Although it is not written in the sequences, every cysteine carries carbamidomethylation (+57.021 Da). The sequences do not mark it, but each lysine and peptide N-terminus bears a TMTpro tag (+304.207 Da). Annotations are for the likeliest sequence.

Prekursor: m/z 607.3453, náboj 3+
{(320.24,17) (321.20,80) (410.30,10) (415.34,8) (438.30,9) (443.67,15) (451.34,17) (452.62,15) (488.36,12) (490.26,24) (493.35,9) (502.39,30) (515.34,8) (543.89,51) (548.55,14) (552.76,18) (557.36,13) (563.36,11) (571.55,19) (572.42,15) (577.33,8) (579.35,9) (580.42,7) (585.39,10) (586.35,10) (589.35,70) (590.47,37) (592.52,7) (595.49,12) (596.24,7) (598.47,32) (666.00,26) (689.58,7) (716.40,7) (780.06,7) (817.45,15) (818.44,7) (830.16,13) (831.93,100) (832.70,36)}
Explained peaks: 490.26 = y4; 493.35 = b2; 502.39 = b7^2; 515.34 = y9^2; 543.89 = b8-H2O^2; 552.76 = b8^2; 585.39 = y5-H2O; 586.35 = y5-NH3; 666.00 = b10^2; 716.40 = y6; 780.06 = b12^2; 817.45 = y7; 818.44 = y7 isotope
Top candidate: TSPNSLVTILNNSR
Conf.: 90%
Competing matches: n/a
Mods: only the fixed ones
Theoretical neutral mass: 1819.0124 Da
Organism: Homo sapiens
Neutral mass: 1819.014 Da

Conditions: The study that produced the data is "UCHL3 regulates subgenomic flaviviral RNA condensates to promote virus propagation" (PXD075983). Species of origin: Homo sapiens. Sample details: strain: HEK293; material: streptavidin pulldown of cell lysate; extract: biotinylated proteins (BASU proximity labelling, streptavidin enrichment); mixed conditions: ZIKV sfRNA-BoxB or control RNA motif, Zika virus or mock infection. Digestion of the proteins employed trypsin. Acquired on Q Exactive HF with CID. Fragment tolerance: 0.5 m/z.